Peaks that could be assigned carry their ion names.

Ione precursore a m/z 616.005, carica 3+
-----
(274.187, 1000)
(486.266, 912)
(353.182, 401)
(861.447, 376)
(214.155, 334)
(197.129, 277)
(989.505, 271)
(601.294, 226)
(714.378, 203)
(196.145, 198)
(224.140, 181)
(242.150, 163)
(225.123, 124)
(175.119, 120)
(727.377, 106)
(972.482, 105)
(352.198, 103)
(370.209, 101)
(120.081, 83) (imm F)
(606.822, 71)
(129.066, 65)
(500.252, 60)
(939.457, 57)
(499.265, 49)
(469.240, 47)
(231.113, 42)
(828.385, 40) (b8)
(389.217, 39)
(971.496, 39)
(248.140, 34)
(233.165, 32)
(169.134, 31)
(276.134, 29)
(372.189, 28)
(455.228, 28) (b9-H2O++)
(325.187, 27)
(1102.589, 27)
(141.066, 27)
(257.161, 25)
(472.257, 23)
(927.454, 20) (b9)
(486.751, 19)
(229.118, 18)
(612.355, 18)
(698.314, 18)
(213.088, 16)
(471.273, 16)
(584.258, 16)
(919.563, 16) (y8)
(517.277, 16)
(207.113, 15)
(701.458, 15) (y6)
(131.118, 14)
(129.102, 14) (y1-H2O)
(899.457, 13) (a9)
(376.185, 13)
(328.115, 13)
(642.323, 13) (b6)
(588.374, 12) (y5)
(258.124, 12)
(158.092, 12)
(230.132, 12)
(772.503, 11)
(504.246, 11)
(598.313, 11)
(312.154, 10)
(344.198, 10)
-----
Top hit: RLEDGAEGVFAITQLVK
Certainty: 90%
Monoisotopic mass: 1844.9996 Da | Cleavages seen: 5 of 16 | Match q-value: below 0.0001 | Protein: PR domain zinc finger protein 15 (PRDM15, P57071) | Taxon: Homo sapiens | Precursor neutral mass: 1844.993 Da

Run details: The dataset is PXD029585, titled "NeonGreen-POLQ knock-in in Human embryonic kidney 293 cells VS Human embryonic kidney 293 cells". The sample under study is from Homo sapiens. Recorded for this sample: strain: HEK-293T; material: nuclear extract; extract: mNeonGreen-Trap immunoprecipitation. The proteins were cleaved with trypsin. Instrument: Orbitrap Exploris 480; fragmentation: HCD.